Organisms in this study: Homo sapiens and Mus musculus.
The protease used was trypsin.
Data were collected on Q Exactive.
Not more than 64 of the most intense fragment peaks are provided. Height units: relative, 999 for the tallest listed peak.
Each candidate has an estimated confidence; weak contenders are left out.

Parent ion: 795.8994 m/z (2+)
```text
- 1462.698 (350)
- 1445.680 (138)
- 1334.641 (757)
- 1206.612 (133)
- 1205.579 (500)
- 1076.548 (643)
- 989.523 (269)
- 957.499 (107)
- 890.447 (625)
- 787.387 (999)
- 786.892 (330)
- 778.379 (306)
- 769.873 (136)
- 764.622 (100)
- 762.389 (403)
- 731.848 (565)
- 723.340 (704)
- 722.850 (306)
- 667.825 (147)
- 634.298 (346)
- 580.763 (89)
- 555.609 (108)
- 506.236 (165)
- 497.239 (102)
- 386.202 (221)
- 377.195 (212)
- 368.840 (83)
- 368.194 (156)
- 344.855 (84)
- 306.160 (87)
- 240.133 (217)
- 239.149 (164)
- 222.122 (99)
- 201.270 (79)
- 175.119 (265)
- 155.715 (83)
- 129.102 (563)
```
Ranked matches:
1) KQEESVQKQEAMR [99%]
PTMs: none
Molecular formula: C64H111N21O24S
Mass error: +0.7 ppm
Intensity explained: 82%
Bond coverage: 12 of 12
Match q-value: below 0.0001
Measured neutral mass: 1589.784 Da
Peak assignments:
```text
- 1462.698 (350) "y12"
- 1445.680 (138) "y12-17"
- 1334.641 (757) "y11"
- 1206.612 (133) "?"
- 1205.579 (500) "y10"
- 1076.548 (643) "y9"
- 989.523 (269) "y8"
- 957.499 (107) "b8"
- 890.447 (625) "y7"
- 787.387 (999) "precursor-17^2+"
- 786.892 (330) "precursor-18^2+"
- 778.379 (306) "?"
- 769.873 (136) "?"
- 764.622 (100) "?"
- 762.389 (403) "y6"
- 731.848 (565) "y12^2+"
- 723.340 (704) "y12-17^2+"
- 722.850 (306) "y12-18^2+"
- 667.825 (147) "y11^2+"
- 634.298 (346) "y5"
- 580.763 (89) "?"
- 555.609 (108) "?"
- 506.236 (165) "y4"
- 497.239 (102) "b4-18"
- 386.202 (221) "b3"
- 377.195 (212) "y3"
- 368.840 (83) "?"
- 368.194 (156) "b3-18"
- 344.855 (84) "?"
- 306.160 (87) "y2"
- 240.133 (217) "b2-17"
- 239.149 (164) "b2-18"
- 222.122 (99) "?"
- 201.270 (79) "?"
- 175.119 (265) "y1"
- 155.715 (83) "?"
- 129.102 (563) "?"
```